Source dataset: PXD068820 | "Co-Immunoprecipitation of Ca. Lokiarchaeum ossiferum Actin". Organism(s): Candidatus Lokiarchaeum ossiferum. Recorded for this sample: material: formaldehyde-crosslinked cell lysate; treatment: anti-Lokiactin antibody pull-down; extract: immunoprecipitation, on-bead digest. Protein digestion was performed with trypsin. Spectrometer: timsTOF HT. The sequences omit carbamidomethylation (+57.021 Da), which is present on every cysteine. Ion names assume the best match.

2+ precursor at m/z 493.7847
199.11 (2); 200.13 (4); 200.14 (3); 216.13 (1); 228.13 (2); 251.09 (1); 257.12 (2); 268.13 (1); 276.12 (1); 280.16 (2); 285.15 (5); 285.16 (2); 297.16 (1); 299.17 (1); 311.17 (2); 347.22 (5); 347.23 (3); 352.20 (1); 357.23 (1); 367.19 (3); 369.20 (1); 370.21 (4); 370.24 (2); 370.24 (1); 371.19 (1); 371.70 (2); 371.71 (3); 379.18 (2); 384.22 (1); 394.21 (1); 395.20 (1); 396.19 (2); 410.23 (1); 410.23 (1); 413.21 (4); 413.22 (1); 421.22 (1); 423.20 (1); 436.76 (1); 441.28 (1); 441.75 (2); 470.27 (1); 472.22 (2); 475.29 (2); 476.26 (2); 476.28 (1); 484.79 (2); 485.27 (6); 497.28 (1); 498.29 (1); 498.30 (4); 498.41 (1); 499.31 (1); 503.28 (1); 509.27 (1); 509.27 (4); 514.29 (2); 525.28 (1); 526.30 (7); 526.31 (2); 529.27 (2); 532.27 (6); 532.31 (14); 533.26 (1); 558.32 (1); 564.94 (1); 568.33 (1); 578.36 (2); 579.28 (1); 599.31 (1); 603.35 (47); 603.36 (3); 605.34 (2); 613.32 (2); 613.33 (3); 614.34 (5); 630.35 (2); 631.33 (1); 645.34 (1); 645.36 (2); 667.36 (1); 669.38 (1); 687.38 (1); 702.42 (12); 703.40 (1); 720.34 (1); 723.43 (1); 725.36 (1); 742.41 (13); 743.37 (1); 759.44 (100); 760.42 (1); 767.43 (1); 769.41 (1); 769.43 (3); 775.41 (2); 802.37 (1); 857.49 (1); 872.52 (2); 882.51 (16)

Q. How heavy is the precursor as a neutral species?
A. A neutral mass of 985.555 Da follows from (m/z − 1.00728) × 2.

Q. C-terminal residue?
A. Lysine [K].

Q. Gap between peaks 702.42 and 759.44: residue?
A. The separation is 57.02, consistent with glycine (G) at residue mass 57.02.

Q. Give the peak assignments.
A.
- y3 +ISK, 347.23
- y4 +Q, 475.29
- y5 +G, 532.31
- y6 +A, 603.35
- y7 +V, 702.42
- y8 +G, 759.44
- y9 +I, 872.52
- y9^2+, 436.76
- b2 +NI, 228.13
- b3 +G, 285.16
- b4 +V, 384.22
- y2-H2O, 216.13
- y5-H2O, 514.29
- y8-NH3, 742.41
- y8-NH3^2+, 371.71
- b3-NH3, 268.13
- b4-NH3, 367.19
- a2, 200.14
- precursor-H2O^2+, 484.79
- precursor-NH3^2+, 485.27
- AGQ internal, 257.12
- GQI internal, 299.17

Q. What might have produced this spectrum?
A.
* NIGVAGQISK | firm, 99%